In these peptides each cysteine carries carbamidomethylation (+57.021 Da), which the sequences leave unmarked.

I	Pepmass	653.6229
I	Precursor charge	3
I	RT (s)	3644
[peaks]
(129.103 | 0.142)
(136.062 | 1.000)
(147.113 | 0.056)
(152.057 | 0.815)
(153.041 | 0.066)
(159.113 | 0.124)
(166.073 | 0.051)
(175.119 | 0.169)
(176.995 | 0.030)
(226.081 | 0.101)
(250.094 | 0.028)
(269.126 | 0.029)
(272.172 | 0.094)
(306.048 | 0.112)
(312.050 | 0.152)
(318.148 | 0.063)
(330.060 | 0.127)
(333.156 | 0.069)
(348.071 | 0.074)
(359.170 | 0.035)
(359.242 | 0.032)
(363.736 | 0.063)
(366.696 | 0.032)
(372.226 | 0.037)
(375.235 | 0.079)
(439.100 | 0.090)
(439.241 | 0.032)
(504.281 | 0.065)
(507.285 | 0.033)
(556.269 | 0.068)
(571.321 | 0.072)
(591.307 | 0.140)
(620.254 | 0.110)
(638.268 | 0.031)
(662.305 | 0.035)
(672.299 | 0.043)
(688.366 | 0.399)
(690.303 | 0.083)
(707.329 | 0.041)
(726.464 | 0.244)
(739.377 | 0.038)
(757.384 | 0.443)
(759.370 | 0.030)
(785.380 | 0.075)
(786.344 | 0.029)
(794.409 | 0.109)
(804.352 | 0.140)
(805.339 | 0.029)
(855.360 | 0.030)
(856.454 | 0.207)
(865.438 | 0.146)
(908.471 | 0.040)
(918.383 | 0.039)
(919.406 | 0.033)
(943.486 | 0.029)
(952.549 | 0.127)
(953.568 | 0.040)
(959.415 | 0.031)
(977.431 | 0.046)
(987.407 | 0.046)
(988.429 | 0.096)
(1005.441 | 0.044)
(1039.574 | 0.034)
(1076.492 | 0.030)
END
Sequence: ERESSTNNSVS[+79.9663]PSESLR - high
Chemical formula: C73H124N25O36P
Calculated mass: 1957.8378 Da
Error: +4.6 ppm
Bonds covered: 10 of 16
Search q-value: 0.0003
Order taken from the database: E1-T6, S15-L16
Annotated peaks: 175.119 y1 | 269.126 b2-NH3 | 375.235 y3 | 504.281 y4 | 591.307 y5 | 672.299 b6-H2O | 688.366 y6 | 690.303 b6 | 757.384 y7-H3PO4 | 786.344 b7-H2O | 804.352 b7 | 855.360 y7 | 856.454 y8-H3PO4 | 918.383 b8 | 943.486 y9-H3PO4 | 977.431 a9 | 987.407 b9-H2O | 1005.441 b9

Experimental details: Sample: Mus musculus. The proteins were cleaved with trypsin. Instrument of acquisition: Q Exactive HF.